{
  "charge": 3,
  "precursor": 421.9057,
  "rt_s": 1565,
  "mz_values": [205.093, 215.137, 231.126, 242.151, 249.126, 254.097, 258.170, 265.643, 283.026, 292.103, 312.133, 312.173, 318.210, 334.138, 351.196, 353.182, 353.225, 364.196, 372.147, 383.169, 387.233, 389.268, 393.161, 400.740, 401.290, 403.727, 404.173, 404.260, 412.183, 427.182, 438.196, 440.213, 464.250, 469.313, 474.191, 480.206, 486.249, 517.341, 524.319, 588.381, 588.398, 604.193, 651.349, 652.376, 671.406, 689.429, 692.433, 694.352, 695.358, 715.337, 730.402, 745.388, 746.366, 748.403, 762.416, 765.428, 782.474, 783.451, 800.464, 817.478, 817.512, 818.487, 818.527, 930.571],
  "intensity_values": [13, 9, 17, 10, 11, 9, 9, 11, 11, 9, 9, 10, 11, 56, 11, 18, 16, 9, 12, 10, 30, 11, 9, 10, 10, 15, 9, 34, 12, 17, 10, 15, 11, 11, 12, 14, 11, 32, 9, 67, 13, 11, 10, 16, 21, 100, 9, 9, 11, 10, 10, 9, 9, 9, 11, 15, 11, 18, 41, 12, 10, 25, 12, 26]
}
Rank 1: FADLQTALTKR
P(correct): 0.99
Other contenders: none close
Modifications: none
Formula: C56H94N16O17
Precursor mass error: -2.4 ppm
Intensity explained: 38%
Protein match: Uronate isomerase (uxaC, Q8XAI7)
Protein positions: 215-225
Order not shown by the fragments: F1-D3, T9-R11
Peak identities: [(689.429, "y6"), (588.381, "y5"), (334.138, "b3"), (800.464, "y7-17"), (404.260, "y3"), (517.341, "y4"), (387.233, "y3-17"), (930.571, "y8"), (817.478, "y7")]

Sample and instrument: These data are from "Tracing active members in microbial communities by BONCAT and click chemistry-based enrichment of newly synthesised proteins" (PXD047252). The study covers Saccharomyces cerevisiae and Escherichia coli str. K-12 substr. W3110. Recorded for this sample: extract: newly synthesised protein eluate (amino acid-blocked streptavidin beads). Cleavage enzyme: trypsin. Instrument | Bruker Daltonics timsTOF series.